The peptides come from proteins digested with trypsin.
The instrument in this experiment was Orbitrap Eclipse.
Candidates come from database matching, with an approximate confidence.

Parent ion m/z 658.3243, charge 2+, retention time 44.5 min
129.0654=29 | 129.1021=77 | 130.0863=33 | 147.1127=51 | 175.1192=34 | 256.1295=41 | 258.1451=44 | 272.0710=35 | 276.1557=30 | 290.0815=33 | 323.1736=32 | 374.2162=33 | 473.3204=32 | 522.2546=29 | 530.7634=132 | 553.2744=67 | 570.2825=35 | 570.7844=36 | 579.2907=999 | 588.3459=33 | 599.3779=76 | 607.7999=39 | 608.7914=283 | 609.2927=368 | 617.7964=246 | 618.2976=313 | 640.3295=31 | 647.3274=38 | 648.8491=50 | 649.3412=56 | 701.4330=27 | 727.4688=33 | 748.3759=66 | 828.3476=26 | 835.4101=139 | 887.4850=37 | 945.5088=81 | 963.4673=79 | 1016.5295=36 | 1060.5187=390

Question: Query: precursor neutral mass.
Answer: 1314.634 Da, from (m/z − 1.00728) × 2.

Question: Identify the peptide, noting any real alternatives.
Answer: TGPPQSTSWAQR (very high, 99%)

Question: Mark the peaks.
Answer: 175.12 = y(1), 256.13 = b(3), 323.17 = internal PPQ, 374.22 = y(3), 522.25 = y(9)-17^2, 530.76 = y(9)^2, 570.28 = y(10)-18^2, 570.78 = y(10)-18^2 13C, 579.29 = y(10)^2, 607.80 = y(11)^2, 647.33 = y(5), 748.38 = y(6), 835.41 = y(7), 963.47 = y(8), 1060.52 = y(9)

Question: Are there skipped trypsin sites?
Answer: No.

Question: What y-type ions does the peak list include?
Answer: y1, y3, y5, y6, y7, y8, y9, y10 and y11.

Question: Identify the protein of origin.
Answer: Possible PhiRv2 prophage protein (Rv2650c, P71947), residues 129 to 140; number of other genes with the same peptide: 1.